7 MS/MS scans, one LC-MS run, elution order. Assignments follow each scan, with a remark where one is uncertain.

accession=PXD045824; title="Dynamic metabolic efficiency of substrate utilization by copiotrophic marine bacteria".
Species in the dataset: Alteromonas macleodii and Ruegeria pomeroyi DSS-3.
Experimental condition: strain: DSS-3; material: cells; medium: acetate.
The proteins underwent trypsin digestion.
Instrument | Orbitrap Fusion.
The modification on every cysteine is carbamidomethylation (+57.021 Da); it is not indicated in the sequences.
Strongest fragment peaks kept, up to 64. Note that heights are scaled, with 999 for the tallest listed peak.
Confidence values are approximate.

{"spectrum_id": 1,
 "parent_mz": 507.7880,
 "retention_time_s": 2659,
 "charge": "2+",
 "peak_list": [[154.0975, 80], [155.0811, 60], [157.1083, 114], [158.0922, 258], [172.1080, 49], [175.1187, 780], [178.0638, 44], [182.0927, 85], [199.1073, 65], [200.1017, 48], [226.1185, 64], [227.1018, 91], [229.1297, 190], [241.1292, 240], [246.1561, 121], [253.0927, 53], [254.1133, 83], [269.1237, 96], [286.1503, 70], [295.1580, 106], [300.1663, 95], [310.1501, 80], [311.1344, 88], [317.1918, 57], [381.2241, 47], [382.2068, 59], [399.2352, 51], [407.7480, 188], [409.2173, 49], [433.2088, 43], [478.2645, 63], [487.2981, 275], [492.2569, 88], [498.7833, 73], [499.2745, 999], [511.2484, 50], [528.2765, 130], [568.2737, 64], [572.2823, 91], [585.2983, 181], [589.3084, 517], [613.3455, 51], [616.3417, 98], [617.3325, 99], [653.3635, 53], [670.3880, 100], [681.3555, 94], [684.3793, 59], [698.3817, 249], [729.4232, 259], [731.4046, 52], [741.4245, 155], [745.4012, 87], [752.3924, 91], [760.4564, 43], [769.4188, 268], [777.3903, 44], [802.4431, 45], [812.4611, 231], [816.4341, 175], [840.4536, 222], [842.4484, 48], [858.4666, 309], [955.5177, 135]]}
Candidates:
  RELEGLAAR, probability 99%
Formula: C42H75N15O14
Precursor error: -0.3 ppm
Peak identities: 499.2745 [precursor-NH3++] | 175.1187 [y1+] | 858.4666 [y8+] | 487.2981 [y5+] | 769.4188 [b7+] | 729.4232 [y7+] | 158.0922 [y1-NH3+] | 698.3817 [b6+] | 812.4611 [a8+] | 840.4536 [b8+] | 229.1297 [y2-NH3+] | 585.2983 [b5+] | 741.4245 [a7+] | 528.2765 [b4+] | 246.1561 [y2+] | 157.1083 [y1-H2O+] | 670.3880 [a6+] | 616.3417 [y6+] | 269.1237 [b2-NH3+] | 300.1663 [y3-NH3+] | 681.3555 [b6-NH3+] | 752.3924 [b7-NH3+] | 498.7833 [precursor-H2O++] | 286.1503 [b2+] | 568.2737 [b5-NH3+] | 382.2068 [b3-NH3+] | 317.1918 [y3+] | 399.2352 [b3+] | 511.2484 [b4-NH3+] | 381.2241 [b3-H2O+]

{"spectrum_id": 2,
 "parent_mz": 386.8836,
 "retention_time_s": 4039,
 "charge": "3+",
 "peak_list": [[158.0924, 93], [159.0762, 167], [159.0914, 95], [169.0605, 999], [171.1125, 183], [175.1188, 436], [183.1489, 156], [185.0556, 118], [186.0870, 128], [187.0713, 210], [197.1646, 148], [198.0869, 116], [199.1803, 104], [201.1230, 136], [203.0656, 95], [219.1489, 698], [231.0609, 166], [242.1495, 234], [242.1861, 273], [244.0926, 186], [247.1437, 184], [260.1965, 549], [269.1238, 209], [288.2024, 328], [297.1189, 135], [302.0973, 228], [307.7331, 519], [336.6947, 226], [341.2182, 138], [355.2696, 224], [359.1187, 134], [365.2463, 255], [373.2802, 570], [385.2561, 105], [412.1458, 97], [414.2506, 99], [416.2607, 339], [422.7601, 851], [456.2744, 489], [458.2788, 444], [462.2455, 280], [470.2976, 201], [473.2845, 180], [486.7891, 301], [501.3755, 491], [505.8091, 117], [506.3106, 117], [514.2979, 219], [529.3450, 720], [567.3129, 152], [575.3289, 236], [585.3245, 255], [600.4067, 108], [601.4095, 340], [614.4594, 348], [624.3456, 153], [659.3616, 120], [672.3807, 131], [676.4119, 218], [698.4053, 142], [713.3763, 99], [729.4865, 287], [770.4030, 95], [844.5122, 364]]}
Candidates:
  EGGADDLKLLK, probability 99%
Formula: C50H87N13O18
Precursor error: -0.2 ppm
Peak identities: 169.0605 [b2-H2O+] | 422.7601 [y7++] | 373.2802 [y3+] | 260.1965 [y2+] | 307.7331 [y5++] | 501.3755 [y4+] | 458.2788 [y8++] | 844.5122 [y7+] | 614.4594 [y5+] | 486.7891 [y9++] | 729.4865 [y6+] | 242.1861 [y2-H2O+] | 365.2463 [y6++] | 302.0973 [int ADD] | 355.2696 [y3-H2O+] | 187.0713 [b2+] | 470.2976 [int DLKL] | 244.0926 [b3+] | 159.0762 [a2+] | 231.0609 [int DD] | 297.1189 [b4-H2O+] | 359.1187 [int GADD] | 186.0870 [int GGA] | 414.2506 [y7-NH3++] | 412.1458 [b5-H2O+] | 203.0656 [int DD-CO]

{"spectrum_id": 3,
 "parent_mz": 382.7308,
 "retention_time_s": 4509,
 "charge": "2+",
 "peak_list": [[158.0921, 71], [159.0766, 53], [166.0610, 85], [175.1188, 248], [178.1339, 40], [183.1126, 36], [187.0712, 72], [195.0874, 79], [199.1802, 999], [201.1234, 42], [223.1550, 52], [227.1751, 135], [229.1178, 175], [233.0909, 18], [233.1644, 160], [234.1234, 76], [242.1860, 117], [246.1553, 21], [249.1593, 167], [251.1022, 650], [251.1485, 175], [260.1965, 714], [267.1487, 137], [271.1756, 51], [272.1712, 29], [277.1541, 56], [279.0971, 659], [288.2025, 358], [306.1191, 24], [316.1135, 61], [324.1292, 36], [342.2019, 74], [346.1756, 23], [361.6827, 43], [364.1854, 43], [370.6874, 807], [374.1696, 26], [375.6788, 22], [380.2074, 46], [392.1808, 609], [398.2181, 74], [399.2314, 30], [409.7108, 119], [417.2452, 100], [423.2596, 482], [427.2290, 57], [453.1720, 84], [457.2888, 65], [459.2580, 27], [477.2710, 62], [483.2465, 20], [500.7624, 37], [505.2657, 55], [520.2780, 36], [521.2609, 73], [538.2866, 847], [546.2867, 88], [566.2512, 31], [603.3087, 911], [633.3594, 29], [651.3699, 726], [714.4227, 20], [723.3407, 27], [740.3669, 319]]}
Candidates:
  HIGGKPR, probability 85%
  IHGGKPR, probability 5%
The order of two neighbouring residues is in doubt.
Formula: C33H57N13O8
Precursor error: +2.3 ppm
Peak identities (best match): 175.1188 [y1+] | 251.1485 [b2+] | 158.0921 [y1-NH3+] | 457.2888 [y4+] | 223.1550 [a2+] | 272.1712 [y2+]
Probable second peptide in the scan: FFLHGEELR/3 at m/z 383.20, with 288.2025 [y2+] | 417.2452 [y3+] | 546.2867 [y4+] | 603.3087 [y5+] | 740.3669 [y6+]

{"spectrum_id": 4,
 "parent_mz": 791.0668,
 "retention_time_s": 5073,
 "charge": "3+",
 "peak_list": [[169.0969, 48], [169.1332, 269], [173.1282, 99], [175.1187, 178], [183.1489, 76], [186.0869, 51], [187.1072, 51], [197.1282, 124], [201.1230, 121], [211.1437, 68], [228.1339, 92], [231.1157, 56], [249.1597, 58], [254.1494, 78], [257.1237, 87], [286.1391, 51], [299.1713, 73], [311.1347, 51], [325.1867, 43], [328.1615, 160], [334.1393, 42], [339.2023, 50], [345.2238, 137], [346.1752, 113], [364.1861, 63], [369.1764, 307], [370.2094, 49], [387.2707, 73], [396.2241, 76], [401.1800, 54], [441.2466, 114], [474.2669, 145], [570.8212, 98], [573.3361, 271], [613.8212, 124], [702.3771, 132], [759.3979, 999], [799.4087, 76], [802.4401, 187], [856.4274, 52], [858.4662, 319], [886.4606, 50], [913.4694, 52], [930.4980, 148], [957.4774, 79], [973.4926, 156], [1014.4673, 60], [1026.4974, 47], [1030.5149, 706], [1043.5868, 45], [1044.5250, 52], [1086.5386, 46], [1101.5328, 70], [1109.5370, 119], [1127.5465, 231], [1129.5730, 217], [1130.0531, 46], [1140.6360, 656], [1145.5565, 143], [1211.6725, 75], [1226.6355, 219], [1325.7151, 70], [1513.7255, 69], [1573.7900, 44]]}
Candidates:
  ISYINAHGTSTPVGDVGEVEAVR, probability 99%
Formula: C102H163N29O36
Precursor error: -1.3 ppm
Peak identities: 759.3979 [y7+] | 1030.5149 [y10+] | 858.4662 [y8+] | 369.1764 [int PVGD] | 573.3361 [y5+] | 169.1332 [int PV-CO] | 1127.5465 [b11-H2O+] | 1226.6355 [y12+] | 1129.5730 [y11+] | 175.1187 [y1+] | 973.4926 [y9+] | 474.2669 [y4+] | 1145.5565 [b11+] | 345.2238 [y3+] | 702.3771 [y6+] | 613.8212 [y12++] | 197.1282 [int PV] | 201.1230 [b2+] | 346.1752 [b3-H2O+] | 173.1282 [a2+] | 228.1339 [int IN] | 957.4774 [b9+] | 254.1494 [int PVG] | 799.4087 [b7+] | 299.1713 [int INA] | 1513.7255 [b15+] | 364.1861 [b3+] | 856.4274 [b8+] | 286.1391 [int STP] | 186.0869 [int NA] | 1026.4974 [b10-H2O+]

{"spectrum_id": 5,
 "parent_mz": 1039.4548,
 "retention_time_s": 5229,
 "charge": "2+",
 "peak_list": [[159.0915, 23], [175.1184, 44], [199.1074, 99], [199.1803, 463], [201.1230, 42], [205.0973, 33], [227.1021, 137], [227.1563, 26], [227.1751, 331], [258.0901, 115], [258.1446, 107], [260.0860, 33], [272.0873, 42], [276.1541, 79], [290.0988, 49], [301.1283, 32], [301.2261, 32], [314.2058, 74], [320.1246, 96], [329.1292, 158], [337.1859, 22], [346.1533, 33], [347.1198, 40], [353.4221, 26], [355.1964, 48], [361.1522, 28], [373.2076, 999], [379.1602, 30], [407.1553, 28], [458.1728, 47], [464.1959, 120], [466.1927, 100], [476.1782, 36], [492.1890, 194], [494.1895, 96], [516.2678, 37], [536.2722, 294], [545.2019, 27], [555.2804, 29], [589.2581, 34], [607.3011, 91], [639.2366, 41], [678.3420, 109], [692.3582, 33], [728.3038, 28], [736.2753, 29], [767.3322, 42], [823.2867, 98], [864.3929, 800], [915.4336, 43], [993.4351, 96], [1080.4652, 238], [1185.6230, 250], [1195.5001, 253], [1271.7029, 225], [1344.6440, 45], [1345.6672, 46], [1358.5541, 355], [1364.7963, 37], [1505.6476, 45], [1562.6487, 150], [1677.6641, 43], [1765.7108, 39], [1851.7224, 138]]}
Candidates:
  LLSSDGFYDSEPCAYPEK, probability 99%
Formula: C92H132N20O33S
Precursor error: -1.7 ppm
Peak identities: 373.2076 [y3+] | 864.3929 [y7+] | 199.1803 [a2+] | 1358.5541 [y11+] | 227.1751 [b2+] | 536.2722 [y4+] | 1195.5001 [y10+] | 1080.4652 [y9+] | 492.1890 [int PCAY] | 329.1292 [int PCA] | 1562.6487 [y13+] | 1851.7224 [y16+] | 227.1021 [int EP] | 258.0901 [int PC] | 258.1446 [y2-H2O+] | 199.1074 [int EP-CO] | 320.1246 [int DGF] | 993.4351 [y8+] | 607.3011 [y5+] | 276.1541 [y2+] | 314.2058 [b3+] | 290.0988 [int SSD] | 355.1964 [y3-H2O+] | 458.1728 [int EPCA] | 1505.6476 [y12+] | 1677.6641 [y14+] | 272.0873 [int SSD-H2O] | 201.1230 [int LS] | 767.3322 [y6+] | 347.1198 [int SSDG] | 516.2678 [b5+] | 205.0973 [int GF] | 260.0860 [int SDG] | 555.2804 [b6-H2O+] | 407.1553 [int SDGF]

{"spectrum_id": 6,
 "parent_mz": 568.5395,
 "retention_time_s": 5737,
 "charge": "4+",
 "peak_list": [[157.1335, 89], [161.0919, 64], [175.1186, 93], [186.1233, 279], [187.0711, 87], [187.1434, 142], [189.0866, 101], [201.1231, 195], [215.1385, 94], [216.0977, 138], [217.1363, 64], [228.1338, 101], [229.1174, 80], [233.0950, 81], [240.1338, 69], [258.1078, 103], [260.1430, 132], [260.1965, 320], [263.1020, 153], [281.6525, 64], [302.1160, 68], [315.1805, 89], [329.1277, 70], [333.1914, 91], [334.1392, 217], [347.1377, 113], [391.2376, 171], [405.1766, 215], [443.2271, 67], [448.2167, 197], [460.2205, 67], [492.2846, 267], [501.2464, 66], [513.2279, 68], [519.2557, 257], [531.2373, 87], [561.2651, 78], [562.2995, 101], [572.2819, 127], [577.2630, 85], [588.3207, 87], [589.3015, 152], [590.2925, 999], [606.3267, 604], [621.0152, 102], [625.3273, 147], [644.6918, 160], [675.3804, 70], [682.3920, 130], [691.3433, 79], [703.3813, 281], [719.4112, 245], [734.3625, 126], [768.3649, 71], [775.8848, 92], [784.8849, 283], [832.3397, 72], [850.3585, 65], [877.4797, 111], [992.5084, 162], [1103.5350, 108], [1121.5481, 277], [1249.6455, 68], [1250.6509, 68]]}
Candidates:
  GKFDAAITSMKEDGTLNTMIK, probability 99%
Formula: C97H163N25O33S2
Precursor error: +0.1 ppm
Peak identities: 590.2925 [b6+] | 606.3267 [y5+] | 260.1965 [y2+] | 784.8849 [y14++] | 703.3813 [b7+] | 186.1233 [b2+] | 1121.5481 [y10+] | 492.2846 [y4+] | 519.2557 [b5+] | 719.4112 [y6+] | 334.1392 [int FDA] | 405.1766 [int FDAA] | 448.2167 [b4+] | 391.2376 [y3+] | 992.5084 [y9+] | 263.1020 [int FD] | 589.3015 [y5-NH3+] | 625.3273 [y11++] | 187.1434 [int IT-CO] | 216.0977 [b4-NH3++] | 260.1430 [int MK] | 572.2819 [b6-H2O+] | 734.3625 [y13++] | 347.1377 [int NTM] | 877.4797 [y8+] | 1103.5350 [y10-H2O+] | 258.1078 [int DAA] | 562.2995 [a6+] | 228.1338 [int LN] | 189.0866 [int TS] | 215.1385 [int IT] | 775.8848 [y14-H2O++] | 333.1914 [b3+] | 315.1805 [b3-H2O+] | 588.3207 [y5-H2O+] | 187.0711 [int DA] | 233.0950 [int TM] | 675.3804 [a7+] | 329.1277 [int NTM-H2O] | 1250.6509 [y11+ isotope] | 1249.6455 [y11+] | 460.2205 [int LNTM] | 501.2464 [b5-H2O+] | 161.0919 [int TS-CO]

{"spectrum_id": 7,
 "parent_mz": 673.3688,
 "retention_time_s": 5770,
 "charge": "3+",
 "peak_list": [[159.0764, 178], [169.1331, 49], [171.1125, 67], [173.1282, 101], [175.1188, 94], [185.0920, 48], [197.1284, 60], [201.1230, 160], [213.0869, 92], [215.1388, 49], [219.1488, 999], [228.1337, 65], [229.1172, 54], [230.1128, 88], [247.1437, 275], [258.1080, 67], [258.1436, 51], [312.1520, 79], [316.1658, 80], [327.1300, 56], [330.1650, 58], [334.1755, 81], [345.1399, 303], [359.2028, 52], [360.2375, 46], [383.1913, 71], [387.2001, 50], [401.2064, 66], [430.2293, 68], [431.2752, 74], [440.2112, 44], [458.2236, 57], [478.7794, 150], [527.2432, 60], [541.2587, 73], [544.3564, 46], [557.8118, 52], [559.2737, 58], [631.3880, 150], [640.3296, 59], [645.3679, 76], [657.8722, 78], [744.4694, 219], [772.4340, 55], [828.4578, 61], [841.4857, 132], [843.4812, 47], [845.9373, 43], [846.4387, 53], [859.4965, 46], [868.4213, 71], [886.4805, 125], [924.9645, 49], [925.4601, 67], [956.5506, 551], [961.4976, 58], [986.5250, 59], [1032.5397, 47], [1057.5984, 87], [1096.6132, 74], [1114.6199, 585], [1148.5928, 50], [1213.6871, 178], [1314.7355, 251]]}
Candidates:
  TGVTAILPHPGNVFADRPR, probability 60%
  other, probability 40%
Peak identities: 159.0764 [b2+] | 175.1188 [y1+] | 430.2293 [b5+] | 258.1436 [b3+]